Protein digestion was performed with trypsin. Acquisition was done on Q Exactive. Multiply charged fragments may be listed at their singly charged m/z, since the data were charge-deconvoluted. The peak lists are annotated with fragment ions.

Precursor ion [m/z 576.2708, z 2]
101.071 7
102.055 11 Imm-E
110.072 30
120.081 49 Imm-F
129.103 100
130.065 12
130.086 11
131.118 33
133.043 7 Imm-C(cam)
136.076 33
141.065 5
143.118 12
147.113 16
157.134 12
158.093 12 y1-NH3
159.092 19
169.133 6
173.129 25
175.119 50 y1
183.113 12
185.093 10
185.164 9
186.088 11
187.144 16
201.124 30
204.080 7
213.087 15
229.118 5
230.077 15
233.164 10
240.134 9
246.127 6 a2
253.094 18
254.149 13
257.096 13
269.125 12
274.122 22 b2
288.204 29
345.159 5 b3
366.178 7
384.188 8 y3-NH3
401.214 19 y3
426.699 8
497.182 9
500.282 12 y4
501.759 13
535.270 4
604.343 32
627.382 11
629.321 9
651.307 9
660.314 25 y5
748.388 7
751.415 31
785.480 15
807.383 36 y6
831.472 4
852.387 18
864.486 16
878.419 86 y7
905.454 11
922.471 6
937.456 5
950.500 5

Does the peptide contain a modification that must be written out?
Yes, the peptide is modified: carbamidomethylation on C2 and carbamidomethylation on C5.

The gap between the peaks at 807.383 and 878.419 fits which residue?
The separation is 71.036, consistent with alanine (A) at residue mass 71.037.

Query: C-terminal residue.
The residue is arginine (R).

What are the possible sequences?
LC[+57.0215]AFC[+57.0215]VPER
Confidence: 0.99